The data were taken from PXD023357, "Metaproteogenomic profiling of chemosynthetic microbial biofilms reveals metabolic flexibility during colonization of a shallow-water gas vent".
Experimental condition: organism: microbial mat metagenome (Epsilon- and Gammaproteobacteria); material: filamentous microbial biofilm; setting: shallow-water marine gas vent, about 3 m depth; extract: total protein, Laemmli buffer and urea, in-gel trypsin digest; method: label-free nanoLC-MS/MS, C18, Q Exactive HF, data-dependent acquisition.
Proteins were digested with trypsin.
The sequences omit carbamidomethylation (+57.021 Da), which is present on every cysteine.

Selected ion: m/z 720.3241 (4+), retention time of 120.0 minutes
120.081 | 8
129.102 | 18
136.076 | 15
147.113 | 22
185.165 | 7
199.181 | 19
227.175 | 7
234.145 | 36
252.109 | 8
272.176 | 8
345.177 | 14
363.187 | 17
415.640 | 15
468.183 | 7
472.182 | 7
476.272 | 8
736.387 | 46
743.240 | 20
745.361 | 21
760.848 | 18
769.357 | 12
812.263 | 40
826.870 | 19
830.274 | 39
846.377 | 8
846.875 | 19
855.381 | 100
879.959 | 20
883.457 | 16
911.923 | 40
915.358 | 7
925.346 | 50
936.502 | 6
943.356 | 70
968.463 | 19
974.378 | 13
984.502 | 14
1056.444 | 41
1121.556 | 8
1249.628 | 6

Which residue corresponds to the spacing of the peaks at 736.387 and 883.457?
Difference 147.070, in line with phenylalanine (F) (residue mass 147.068).

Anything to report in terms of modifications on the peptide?
No, none to report.

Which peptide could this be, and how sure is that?
NHSECDSLLIGDQCGAHTFPYLESK, probability 0.98

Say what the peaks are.
120.081 = F immonium | 129.102 = y1-18 | 136.076 = Y immonium | 147.113 = y1 | 199.181 = internal-LL-28 | 227.175 = internal-LL | 234.145 = y2 | 252.109 = b2 | 345.177 = y3-18 | 363.187 = y3 | 415.640 = b7^2+ | 468.183 = b4 | 472.182 = b8^2+ | 476.272 = y4 | 736.387 = y6 | 743.240 = b6 | 760.848 = y13-17^2+ | 769.357 = y13^2+ | 812.263 = b7-18 | 826.870 = y14^2+ | 830.274 = b7 | 846.377 = y15-18^2+ | 846.875 = y15-17^2+ | 855.381 = y15^2+ | 883.457 = y7 | 911.923 = y16^2+ | 915.358 = a8 | 925.346 = b8-18 | 943.356 = b8 | 968.463 = y17^2+ | 984.502 = y8 | 1056.444 = b9 | 1121.556 = y9 | 1249.628 = y11

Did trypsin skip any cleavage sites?
Missed cleavages: none.

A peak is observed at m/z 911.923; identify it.
You are looking at y16^2+ at m/z 911.923, which corresponds to the last 16 residues (IGDQCGAHTFPYLESK), charge 2+.

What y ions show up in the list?
y1, y2, y3, y4, y6, y7, y8, y9, y11, y13, y14, y15, y16 and y17.